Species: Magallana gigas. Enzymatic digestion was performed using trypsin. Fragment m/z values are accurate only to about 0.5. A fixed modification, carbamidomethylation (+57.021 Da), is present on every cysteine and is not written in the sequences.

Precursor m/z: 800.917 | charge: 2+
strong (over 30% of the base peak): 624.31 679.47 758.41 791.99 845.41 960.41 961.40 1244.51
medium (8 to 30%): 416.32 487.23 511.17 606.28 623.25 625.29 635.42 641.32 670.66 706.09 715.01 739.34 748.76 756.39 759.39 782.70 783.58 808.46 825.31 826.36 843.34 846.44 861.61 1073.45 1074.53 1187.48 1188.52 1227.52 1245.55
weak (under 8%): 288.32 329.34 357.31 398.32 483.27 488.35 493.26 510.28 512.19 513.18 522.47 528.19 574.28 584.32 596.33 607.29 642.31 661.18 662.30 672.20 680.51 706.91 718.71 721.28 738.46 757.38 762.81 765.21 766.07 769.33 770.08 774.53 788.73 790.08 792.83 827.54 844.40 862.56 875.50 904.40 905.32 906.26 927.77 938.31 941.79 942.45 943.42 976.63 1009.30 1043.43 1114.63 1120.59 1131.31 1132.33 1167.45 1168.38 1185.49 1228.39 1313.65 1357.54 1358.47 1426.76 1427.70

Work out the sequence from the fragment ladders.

The precursor sits at m/z 800.917 with charge 2+, so the neutral mass is 1599.819 Da.

y series | from C-terminus | start H2O + H+ (19.018):
y? 416.32: +397.30 = unidentified residues
y? 487.23: +70.91 = A
y? 574.28: +87.05 = S
y? 758.41: +184.13 = a gap that may be A + L/I, or P + S (this step gives no order)
y? 845.41: +87.00 = S
y? 960.41: +115.00 = D
y? 1073.45: +113.04 = L/I
y? 1187.48: +114.03 = N
y? 1244.51: +57.03 = G
MH+ minus the last y ion: 356.32 = unidentified residues

In the b series, reading runs from the N-terminus and begins at a proton (1.007):
b? 528.19: +527.18 = unidentified residues
b? 641.32: +113.13 = L/I
b? 756.39: +115.07 = D
b? 843.34: +86.95 = S
b? 1185.49: +342.15 = a gap that may be R + W (this step gives no order)
b? 1313.65: +128.16 = K/Q
b? 1426.76: +113.11 = L/I
Spacing between the final b ion and MH+ minus water: 156.06 = R

Sequence with mass gaps: [356.32 Da]GNLDS[184.13 Da]SA(K/Q)LR. Read L as L or I.

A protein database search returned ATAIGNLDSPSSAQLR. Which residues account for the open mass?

Gap 356.32 -> ATAI (356.206)
Gap 184.13 -> PS (184.085)
The whole peptide comes to 1599.822 Da, against 1599.819 measured.

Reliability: confident
Peak assignments: [(416.32, "y3"), (487.23, "y4"), (488.35, "y4 iso1"), (510.28, "b6-H2O"), (511.17, "b6-NH3"), (512.19, "b6-NH3 iso1"), (528.19, "b6"), (574.28, "y5"), (623.25, "b7-H2O"), (624.31, "b7-NH3"), (625.29, "b7-NH3 iso1"), (641.32, "b7"), (642.31, "b7 iso1"), (679.47, "y13++"), (715.01, "y14++"), (739.34, "b8-NH3"), (756.39, "b8"), (757.38, "b8 iso1"), (758.41, "y7"), (759.39, "y7 iso1"), (791.99, "parent-H2O++"), (825.31, "b9-H2O"), (826.36, "b9-NH3"), (827.54, "b9-NH3 iso1"), (843.34, "b9"), (844.40, "b9 iso1"), (845.41, "y8"), (846.44, "y8 iso1"), (942.45, "y9-H2O"), (960.41, "y9"), (961.40, "y9 iso1"), (1073.45, "y10"), (1074.53, "y10 iso1"), (1167.45, "b13-H2O"), (1185.49, "b13"), (1187.48, "y11"), (1188.52, "y11 iso1"), (1227.52, "y12-NH3"), (1228.39, "y12-NH3 iso1"), (1244.51, "y12"), (1245.55, "y12 iso1"), (1313.65, "b14"), (1426.76, "b15"), (1427.70, "b15 iso1")]